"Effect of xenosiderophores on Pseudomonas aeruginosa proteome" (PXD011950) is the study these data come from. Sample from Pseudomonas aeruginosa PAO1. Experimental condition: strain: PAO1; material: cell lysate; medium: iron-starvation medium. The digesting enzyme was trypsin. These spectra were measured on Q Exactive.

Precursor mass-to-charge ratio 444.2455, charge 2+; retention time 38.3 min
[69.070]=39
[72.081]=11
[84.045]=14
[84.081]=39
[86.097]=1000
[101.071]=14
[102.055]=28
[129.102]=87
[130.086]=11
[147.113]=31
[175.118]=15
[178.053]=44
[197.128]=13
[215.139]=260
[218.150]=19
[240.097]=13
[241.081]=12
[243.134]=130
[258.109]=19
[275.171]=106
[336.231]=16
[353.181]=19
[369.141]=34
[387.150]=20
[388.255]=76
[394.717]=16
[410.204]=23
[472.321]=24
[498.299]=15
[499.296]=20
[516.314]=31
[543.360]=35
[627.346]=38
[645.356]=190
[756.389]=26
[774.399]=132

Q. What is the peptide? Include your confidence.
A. IEEQLGAK [very strong]

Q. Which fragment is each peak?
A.
86.097  L/I immonium
215.139  a2
645.356  y6
774.399  y7
243.134  b2
275.171  y3
129.102  y1-H2O
388.255  y4
84.081  K-NH3 immonium
627.346  y6-H2O
369.141  internal EEQ-H2O
516.314  y5
147.113  y1
102.055  E immonium
756.389  y7-H2O
387.150  internal EEQ
218.150  y2
258.109  internal EQ
101.071  Q immonium
84.045  E-H2O immonium
240.097  internal EQ-H2O
130.086  y1-NH3

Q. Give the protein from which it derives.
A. Enolase (eno, Q9HXZ5), residues 411 to 418 (shared; other genes: 1).

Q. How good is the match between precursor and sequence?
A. The error is +0.5 ppm relative to the theoretical m/z of 444.2453.